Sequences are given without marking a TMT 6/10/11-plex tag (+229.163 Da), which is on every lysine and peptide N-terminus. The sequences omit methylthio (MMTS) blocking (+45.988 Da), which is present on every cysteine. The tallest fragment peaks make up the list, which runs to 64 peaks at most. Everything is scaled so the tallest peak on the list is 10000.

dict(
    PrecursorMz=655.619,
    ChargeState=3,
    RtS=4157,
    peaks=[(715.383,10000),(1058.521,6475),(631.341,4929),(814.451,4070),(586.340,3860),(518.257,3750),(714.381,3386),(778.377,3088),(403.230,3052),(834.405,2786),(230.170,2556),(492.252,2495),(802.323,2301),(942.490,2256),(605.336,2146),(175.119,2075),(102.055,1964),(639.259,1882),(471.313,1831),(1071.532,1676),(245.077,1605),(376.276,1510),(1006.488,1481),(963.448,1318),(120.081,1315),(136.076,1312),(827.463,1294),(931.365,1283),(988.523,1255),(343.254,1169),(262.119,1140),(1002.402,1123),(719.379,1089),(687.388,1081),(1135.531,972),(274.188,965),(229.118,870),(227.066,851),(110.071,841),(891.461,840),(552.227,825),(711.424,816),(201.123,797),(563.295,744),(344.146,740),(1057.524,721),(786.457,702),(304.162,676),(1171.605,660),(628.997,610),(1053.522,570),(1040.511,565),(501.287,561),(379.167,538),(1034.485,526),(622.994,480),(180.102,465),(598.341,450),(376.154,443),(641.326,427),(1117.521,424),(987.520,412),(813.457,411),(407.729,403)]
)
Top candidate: CLLNDEAEYSCEVR
Posterior probability: 0.99
Molecular formula: C77[13C]4H130N19[15N]O28S4
Calculated monoisotopic mass: 1963.8351 Da
Bond coverage: 13 of 13
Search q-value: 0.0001
From protein: Titin (Ttn, A2ASS6)
Taxon: Mus musculus
Fragment matches: 102.06 [imm(E)], 136.08 [imm(Y)], 175.12 [y1], 230.17 [whole tag], 274.19 [y2], 379.17 [b1], 403.23 [y3], 492.25 [b2], 552.23 [y4], 605.34 [b3], 639.26 [y5], 719.38 [b4], 802.32 [y6], 834.41 [b5], 931.37 [y7], 963.45 [b6], 1002.40 [y8], 1006.49 [a7], 1034.49 [b7]

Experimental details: The specimen is from Mus musculus. The protease here was trypsin. Tandem mass spectra were obtained on Orbitrap Fusion Lumos.